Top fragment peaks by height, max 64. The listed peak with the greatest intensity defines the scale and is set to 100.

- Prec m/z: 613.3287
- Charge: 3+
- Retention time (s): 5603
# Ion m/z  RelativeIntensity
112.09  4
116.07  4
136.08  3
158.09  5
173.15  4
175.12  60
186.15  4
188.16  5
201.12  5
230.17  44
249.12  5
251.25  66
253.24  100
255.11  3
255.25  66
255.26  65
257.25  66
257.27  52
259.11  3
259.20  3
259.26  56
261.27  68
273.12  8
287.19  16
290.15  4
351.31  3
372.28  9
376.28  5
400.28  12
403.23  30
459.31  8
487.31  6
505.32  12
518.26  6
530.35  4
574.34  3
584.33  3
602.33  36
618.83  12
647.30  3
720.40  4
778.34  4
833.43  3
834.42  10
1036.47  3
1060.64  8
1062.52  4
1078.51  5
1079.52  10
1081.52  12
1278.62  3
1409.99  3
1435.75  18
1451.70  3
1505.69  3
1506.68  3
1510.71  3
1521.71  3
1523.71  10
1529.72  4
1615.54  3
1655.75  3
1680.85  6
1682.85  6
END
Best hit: [+229.1629]-GISN[+0.9840]TK[+229.1629]MEDIDR [99%]
Modifications: a TMT 6/10/11-plex tag on the N-terminus, deamidation on N4 and a TMT 6/10/11-plex tag on K6 | Elemental formula: C71[13C]8H134N18[15N]2O27S | Monoisotopic mass: 1836.9657 Da | Backbone bonds with an ion: 10 of 11 | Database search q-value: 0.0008 | Stretches of unproven order: T5-K6
Ion assignments:
- 112.09: imm. R-NH3
- 158.09: y1-NH3
- 175.12: y1
- 230.17: intact tag
- 259.20: a1
- 273.12: y2-NH3
- 287.19: b1
- 290.15: y2
- 372.28: a2
- 400.28: b2
- 403.23: y3
- 459.31: a3
- 487.31: b3
- 518.26: y4
- 574.34: a4
- 584.33: b4-H2O
- 602.33: b4
- 618.83: y8^2
- 647.30: y5
- 778.34: y6
- 1060.64: b6
- 1435.75: b9

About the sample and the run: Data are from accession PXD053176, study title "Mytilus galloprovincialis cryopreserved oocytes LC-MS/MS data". Sample species: Mytilus galloprovincialis. Experimental condition: material: oocytes; multiplexed conditions: seawater control, DMSO 1.5 M, ethylene glycol 1.5 M, each cryoprotectant with flash freezing or monitored slow freezing; fraction: 3. Digestion: trypsin. Instrument = LTQ Orbitrap Elite.